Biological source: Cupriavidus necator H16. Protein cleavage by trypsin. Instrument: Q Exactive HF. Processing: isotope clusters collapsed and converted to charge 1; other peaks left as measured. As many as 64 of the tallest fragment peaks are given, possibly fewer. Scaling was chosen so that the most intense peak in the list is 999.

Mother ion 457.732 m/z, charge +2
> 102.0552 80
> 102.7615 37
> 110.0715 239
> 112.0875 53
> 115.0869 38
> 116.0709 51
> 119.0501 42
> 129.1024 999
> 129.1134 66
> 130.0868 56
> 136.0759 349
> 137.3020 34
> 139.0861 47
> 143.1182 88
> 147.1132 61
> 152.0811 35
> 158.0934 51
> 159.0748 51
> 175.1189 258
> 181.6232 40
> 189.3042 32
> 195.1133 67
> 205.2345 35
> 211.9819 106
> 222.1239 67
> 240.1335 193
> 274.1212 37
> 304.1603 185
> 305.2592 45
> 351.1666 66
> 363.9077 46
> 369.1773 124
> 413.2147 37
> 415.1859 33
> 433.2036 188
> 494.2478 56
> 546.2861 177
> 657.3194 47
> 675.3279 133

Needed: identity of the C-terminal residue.
Arginine, written R.

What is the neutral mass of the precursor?
913.449 Da; that is (m/z − 1.00728) times 2.

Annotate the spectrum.
102.0552,imm(E)
112.0875,imm(R-NH3)
129.1134,imm(R)
158.0934,y1-NH3
175.1189,y1
222.1239,b2-H2O
240.1335,b2
304.1603,y2
351.1666,b3-H2O
369.1773,b3
433.2036,y3
546.2861,y4
657.3194,y5-H2O
675.3279,y5

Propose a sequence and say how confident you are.
[Gln->pyro-Glu]-QKELEER
Certainty: 0.99

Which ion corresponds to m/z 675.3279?
Assignment for m/z 675.3279: y5, i.e. the last 5 residues (ELEER), charge 1+.

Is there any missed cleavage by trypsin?
Number missed: 1, directly after K2.